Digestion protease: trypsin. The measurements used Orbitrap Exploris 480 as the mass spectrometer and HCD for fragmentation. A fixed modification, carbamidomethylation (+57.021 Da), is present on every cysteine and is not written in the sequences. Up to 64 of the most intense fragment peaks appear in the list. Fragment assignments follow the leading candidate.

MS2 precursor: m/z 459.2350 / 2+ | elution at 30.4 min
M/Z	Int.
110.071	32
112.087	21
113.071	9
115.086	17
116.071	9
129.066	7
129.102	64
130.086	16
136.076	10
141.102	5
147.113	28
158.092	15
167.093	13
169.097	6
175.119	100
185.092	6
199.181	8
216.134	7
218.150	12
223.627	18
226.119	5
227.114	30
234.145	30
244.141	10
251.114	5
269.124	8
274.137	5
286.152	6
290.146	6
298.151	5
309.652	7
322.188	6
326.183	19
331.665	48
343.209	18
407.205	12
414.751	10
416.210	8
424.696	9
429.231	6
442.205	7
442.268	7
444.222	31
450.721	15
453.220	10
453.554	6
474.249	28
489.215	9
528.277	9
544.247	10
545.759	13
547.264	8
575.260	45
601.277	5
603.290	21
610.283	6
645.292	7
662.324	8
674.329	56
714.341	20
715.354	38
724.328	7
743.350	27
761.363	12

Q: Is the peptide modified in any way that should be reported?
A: No, nothing to report.

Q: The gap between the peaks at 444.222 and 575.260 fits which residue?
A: A difference of 131.038 is observed; it matches methionine (M), residue mass 131.040.

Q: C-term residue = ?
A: R, arginine.

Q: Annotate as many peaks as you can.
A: 175.12 [y1] | 674.33 [y6] | 575.26 [b5] | 715.35 [a7] | 444.22 [b4] | 227.11 [b2-NH3] | 474.25 [y4] | 743.35 [b7] | 112.09 [imm R-NH3] | 603.29 [y5] | 326.18 [y3-NH3] | 343.21 [y3] | 450.72 [prec-NH3++] | 158.09 [y1-NH3] | 407.21 [y7-NH3++] | 244.14 [b2] | 547.26 [a5] | 169.10 [int(PA)] | 141.10 [int(PA-CO)] | 298.15 [b3-NH3]

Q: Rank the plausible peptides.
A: SRAEMPAR (prob. 99%)

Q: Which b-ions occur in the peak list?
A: b2, b4, b5 and b7.

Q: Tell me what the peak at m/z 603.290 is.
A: The ion y5 gives the peak at m/z 603.290; it corresponds to the last 5 residues (EMPAR), charge 1+.